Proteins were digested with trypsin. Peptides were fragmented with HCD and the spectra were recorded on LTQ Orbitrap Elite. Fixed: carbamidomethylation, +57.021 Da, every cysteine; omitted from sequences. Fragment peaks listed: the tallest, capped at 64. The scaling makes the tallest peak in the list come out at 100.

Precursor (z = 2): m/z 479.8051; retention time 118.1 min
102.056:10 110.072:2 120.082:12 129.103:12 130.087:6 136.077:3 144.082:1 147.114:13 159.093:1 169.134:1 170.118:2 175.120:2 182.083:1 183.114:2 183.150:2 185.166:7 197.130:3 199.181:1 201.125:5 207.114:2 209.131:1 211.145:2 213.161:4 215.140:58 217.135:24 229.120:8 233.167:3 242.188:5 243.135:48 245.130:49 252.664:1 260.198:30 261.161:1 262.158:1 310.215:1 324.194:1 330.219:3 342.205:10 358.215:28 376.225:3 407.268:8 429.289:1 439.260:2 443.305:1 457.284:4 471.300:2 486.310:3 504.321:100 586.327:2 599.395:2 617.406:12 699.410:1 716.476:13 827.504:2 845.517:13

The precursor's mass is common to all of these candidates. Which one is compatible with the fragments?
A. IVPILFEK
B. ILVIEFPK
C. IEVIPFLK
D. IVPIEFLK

Choice C, IEVIPFLK.

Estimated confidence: 99%
Explained peaks: Imm-E at 102.056 | Imm-F at 120.082 | y1-H2O at 129.103 | y1-NH3 at 130.087 | y1 at 147.114 | int. IP-CO at 183.150 | int. VI-CO at 185.166 | int. EV-CO at 201.125 | int. IP at 211.145 | int. VI at 213.161 | a2 at 215.140 | int. PF-CO at 217.135 | int. EV at 229.120 | int. FL-CO at 233.167 | y2-H2O at 242.188 | b2 at 243.135 | int. PF at 245.130 | y4²⁺ at 252.664 | y2 at 260.198 | int. FL at 261.161 | int. VIP at 310.215 | b3-H2O at 324.194 | b3 at 342.205 | int. IPF at 358.215 | y3 at 407.268 | int. EVIP at 439.260 | int. VIPF at 457.284 | int. IPFL at 471.300 | y4-H2O at 486.310 | y4 at 504.321 | y5 at 617.406 | b6 at 699.410 | y6 at 716.476 | y7-H2O at 827.504 | y7 at 845.517